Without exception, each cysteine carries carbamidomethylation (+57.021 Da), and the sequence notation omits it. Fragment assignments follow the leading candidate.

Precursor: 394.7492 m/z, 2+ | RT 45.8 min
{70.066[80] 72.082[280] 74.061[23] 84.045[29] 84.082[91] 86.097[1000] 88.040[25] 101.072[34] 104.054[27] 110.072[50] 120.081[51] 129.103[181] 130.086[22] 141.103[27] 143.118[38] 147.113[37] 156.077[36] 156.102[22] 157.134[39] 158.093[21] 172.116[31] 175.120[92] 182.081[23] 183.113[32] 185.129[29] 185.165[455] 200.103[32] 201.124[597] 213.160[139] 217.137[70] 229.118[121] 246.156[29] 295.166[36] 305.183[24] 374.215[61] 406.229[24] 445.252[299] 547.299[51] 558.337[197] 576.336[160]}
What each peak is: 147.11 y1+ | 305.18 y3+ | 406.23 y4+ | 576.34 y6+ | 213.16 b2+ | 129.10 y1-H2O+ | 130.09 y1-NH3+ | 185.17 a2+ | 72.08 Imm-V | 74.06 Imm-T | 84.08 Imm-K-NH3 | 86.10 Imm-L/I
Peptide: LVGLTGTK (98%)
Species: Mus musculus
Stretches of unproven order: L1-V2, G3-L4, G6-T7

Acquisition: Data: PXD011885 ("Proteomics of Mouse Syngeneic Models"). Material from Mus musculus was analysed. Ten commonly used mouse syngeneic tumor models were characterised by proteomics, alongside genomics and transcriptomics, to compare them with human tumors for immuno-oncology model selection. Cells grown in vitro and tumors grown in immunocompetent strain-matched mice were split into membrane-enriched and soluble fractions. These runs are membrane fractions, one per model. Lysis in 100 mM sodium carbonate; 20,000 g pellet as membrane fraction solubilised in RIPA; FASP digestion with trypsin/LysC; nano-LC C18 EASY-Spray column on Q Exactive, label-free (LFQ). Sample details: strain: A20; tumor type: B cell lymphoma; extract: membrane-enriched fraction. The enzyme used for digestion was trypsin. Acquisition: HCD on Q Exactive.